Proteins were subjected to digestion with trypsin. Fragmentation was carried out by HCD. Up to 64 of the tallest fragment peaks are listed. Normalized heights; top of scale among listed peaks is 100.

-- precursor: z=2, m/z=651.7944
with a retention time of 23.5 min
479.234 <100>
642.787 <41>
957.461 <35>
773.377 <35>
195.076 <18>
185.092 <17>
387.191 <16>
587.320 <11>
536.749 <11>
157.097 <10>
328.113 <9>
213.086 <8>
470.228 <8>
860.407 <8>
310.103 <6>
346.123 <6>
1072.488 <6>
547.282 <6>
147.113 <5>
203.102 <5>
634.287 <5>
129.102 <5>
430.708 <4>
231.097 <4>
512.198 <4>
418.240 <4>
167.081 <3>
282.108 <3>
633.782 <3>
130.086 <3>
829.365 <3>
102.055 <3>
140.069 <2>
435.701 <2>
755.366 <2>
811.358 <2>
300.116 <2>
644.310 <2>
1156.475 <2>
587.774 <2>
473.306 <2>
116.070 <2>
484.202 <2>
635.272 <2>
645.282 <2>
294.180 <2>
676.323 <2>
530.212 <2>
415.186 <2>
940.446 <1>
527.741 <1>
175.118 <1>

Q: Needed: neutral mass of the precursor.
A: 1301.574 Da, where the mass equals 2 times (m/z − 1.00728).

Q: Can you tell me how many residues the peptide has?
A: Length: 11 residues.

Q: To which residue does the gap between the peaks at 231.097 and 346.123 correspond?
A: With a residue mass of 115.027, aspartate (D) matches the gap of 115.026.

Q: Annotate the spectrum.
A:
  147.113 y1
  418.240 y3
  547.282 y4
  676.323 y5
  773.377 y6
  387.191 y6 2+
  860.407 y7
  430.708 y7 2+
  957.461 y8
  479.234 y8 2+
  1072.488 y9
  536.749 y9 2+
  231.097 b2
  346.123 b3
  530.212 b5
  1156.475 b10
  129.102 y1-H2O
  130.086 y1-NH3
  755.366 y6-H2O
  470.228 y8-H2O 2+
  527.741 y9-H2O 2+
  213.086 b2-H2O
  328.113 b3-H2O
  512.198 b5-H2O
  102.055 a1
  203.102 a2
  642.787 p-H2O 2+
  157.097 int(PS-CO)
  167.081 int(PS-H2O)
  185.092 int(PS)
  282.108 int(DPS-H2O)
  300.116 int(DPS)

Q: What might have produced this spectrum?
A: {"ETDPSPEERDK": "very strong"}

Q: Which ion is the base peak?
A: The ion y8 2+ gives the peak at m/z 479.234; it corresponds to the last 8 residues (PSPEERDK), charge 2+.

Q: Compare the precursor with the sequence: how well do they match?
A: We calculate m/z 651.7940, so the error is +0.5 ppm.